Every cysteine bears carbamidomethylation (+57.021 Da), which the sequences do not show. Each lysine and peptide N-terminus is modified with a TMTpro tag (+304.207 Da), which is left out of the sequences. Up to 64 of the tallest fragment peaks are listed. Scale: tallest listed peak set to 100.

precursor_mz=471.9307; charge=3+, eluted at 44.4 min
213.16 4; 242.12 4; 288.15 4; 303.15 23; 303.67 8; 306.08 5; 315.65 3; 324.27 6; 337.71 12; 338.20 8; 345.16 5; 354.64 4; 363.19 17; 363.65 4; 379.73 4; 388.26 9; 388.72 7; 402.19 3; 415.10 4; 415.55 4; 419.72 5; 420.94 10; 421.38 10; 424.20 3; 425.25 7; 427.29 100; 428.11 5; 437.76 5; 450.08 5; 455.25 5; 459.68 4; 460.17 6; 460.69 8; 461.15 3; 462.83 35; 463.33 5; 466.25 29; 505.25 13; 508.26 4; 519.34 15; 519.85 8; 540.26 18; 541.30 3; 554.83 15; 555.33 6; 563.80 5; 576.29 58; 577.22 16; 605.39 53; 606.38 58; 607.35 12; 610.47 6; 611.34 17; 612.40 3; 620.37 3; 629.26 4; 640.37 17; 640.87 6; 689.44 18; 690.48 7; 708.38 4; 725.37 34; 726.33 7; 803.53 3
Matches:
* AEAINADHIR [very strong]
Calculated mass: 1412.7697 Da
Mass error: +0.4 ppm
Residues whose order the peaks leave open: none
Assigned peaks: 288.15 y2+; 425.25 y3+; 540.26 y4+; 611.34 y5+; 725.37 y6+; 363.19 y6++; 419.72 y7++; 455.25 y8++; 519.85 y9++; 505.25 b2+; 576.29 b3+; 689.44 b4+; 803.53 b5+; 437.76 b6++; 563.80 b8++; 620.37 b9++; 554.83 b8-H2O++; 466.25 precursor-H2O+++; 541.30 y4+ M+1; 577.22 b3+ M+1; 612.40 y5+ M+1; 690.48 b4+ M+1; 726.33 y6+ M+1

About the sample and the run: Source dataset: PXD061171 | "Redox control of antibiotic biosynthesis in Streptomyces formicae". The biological material was derived from Streptomyces formicae. Conditions of this sample: material: whole-cell biomass; medium: SFM agar; time: 5 days growth. Enzyme used for proteolysis: trypsin. Which instrument and fragmentation? Orbitrap Eclipse and CID. Fragment m/z values are accurate only to about 0.5.